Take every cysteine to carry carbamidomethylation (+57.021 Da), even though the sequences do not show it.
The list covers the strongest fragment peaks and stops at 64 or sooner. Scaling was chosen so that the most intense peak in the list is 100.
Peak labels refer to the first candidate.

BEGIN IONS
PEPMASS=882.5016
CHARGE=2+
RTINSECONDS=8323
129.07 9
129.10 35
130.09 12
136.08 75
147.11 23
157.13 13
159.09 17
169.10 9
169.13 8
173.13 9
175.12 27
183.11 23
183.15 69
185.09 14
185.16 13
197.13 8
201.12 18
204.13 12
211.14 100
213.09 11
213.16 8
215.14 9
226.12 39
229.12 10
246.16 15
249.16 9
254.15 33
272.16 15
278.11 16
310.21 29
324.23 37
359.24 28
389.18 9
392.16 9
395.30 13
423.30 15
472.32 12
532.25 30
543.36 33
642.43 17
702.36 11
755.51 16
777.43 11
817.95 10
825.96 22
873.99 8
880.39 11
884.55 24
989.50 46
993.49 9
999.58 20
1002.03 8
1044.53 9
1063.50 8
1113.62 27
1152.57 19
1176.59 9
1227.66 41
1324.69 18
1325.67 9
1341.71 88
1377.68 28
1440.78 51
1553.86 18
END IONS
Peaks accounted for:
175.12 y1 +R
246.16 y2 +A
359.24 y3 +I
472.32 y4 +I
543.36 y5 +A
642.43 y6 +V
755.51 y7 +L
884.55 y8 +E
999.58 y9 +D
1113.62 y10 +N
1227.66 y11 +N
1341.71 y12 +N
1440.78 y13 +V
1553.86 y14 +I
777.43 y14^2+
825.96 y15^2+ +P
211.14 b2 +LP
324.23 b3 +I
423.30 b4 +V
1324.69 y12-17
183.15 a2
395.30 a4
873.99 prec-17^2+
185.16 IV-28 internal
213.16 IV internal
310.21 PIV internal
Leading candidate: LPIVNNNDELVAIIAR
Probability: 99%
Competing matches: nothing close
Molecular formula: C78H134N22O24 | Calculated monoisotopic mass: 1762.9941 Da | Mass error: -3.1 ppm | Matched intensity: 54% | Backbone bonds with an ion: 15 of 15 | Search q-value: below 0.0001 | From protein: Inosine-5'-monophosphate dehydrogenase (IMPDH, A0A671VQF1) | Organism: Sparus aurata | Order not shown by the fragments: none

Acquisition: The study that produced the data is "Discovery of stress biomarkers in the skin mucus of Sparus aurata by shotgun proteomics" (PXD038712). The sample derives from Sparus aurata. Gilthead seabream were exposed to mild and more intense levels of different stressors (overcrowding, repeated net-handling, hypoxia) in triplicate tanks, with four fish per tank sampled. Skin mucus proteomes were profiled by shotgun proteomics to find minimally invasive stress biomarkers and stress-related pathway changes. The protease here was trypsin. Spectra from Q Exactive.